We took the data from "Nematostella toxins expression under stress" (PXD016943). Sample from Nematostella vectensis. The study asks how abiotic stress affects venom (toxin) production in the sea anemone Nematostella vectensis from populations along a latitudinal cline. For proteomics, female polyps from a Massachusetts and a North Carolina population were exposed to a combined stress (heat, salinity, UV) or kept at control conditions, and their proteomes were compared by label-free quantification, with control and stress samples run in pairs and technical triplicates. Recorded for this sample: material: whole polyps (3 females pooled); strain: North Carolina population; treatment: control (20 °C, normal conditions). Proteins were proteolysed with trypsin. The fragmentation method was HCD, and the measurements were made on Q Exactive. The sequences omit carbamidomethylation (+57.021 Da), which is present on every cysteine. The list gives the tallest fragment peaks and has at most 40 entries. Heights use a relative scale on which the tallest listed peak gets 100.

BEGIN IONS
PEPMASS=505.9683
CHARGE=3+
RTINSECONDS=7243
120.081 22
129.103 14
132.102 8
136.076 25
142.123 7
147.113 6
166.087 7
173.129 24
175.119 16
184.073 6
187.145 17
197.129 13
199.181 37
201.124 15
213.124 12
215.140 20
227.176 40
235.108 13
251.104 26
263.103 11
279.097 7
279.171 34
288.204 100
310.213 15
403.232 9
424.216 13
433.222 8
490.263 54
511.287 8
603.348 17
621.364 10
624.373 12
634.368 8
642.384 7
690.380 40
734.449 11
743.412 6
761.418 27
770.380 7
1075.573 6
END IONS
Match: LTLLGSGLASISDIR
Confidence in the match: confident, 99%
Formula: C66H118N18O22; Error: +10.7 ppm; Share of listed intensity explained: 64%; Protein's organism: Nematostella vectensis
Ion assignments:
m/z 173.129: int SI-CO
m/z 175.119: y1
m/z 187.145: a2
m/z 197.129: b2-H2O
m/z 199.181: int LL-CO
m/z 201.124: int SI
m/z 215.140: b2
m/z 227.176: int LL
m/z 288.204: y2
m/z 310.213: b3-H2O
m/z 403.232: y3
m/z 490.263: y4
m/z 603.348: y5
m/z 624.373: b7-H2O
m/z 642.384: b7
m/z 690.380: y6
m/z 743.412: y7-H2O
m/z 761.418: y7
m/z 1075.573: y11